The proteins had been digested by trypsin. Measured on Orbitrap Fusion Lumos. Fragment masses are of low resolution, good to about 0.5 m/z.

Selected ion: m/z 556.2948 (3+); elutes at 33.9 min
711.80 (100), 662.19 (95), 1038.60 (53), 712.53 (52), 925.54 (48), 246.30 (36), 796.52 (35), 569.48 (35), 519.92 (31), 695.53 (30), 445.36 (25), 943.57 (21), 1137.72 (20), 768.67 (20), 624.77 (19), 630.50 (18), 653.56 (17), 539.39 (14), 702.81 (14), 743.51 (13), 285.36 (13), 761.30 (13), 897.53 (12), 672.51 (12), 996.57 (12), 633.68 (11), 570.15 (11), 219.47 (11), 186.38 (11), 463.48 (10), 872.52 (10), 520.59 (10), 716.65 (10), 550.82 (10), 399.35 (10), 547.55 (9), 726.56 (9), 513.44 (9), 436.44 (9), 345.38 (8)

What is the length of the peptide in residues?
Length: 16 residues.

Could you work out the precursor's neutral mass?
The value is 1665.863 Da, the product of (m/z − 1.00728) and 3.

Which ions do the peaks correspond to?
246.30 (y2); 345.38 (b3); 436.44 (b8²⁺); 445.36 (y5); 463.48 (y9²⁺); 519.92 (y10²⁺); 569.48 (y11²⁺); 633.68 (y12²⁺); 662.19 (y13²⁺); 695.53 (y7); 711.80 (y14²⁺ or b14²⁺); 768.67 (y15²⁺); 796.52 (y8); 925.54 (y9); 1038.60 (y10); 1137.72 (y11)

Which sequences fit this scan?
1) MNVGQVLETHLGAAAR: 0.99

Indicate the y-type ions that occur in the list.
y2, y5, y7, y8, y9, y10, y11, y12, y13 and y15.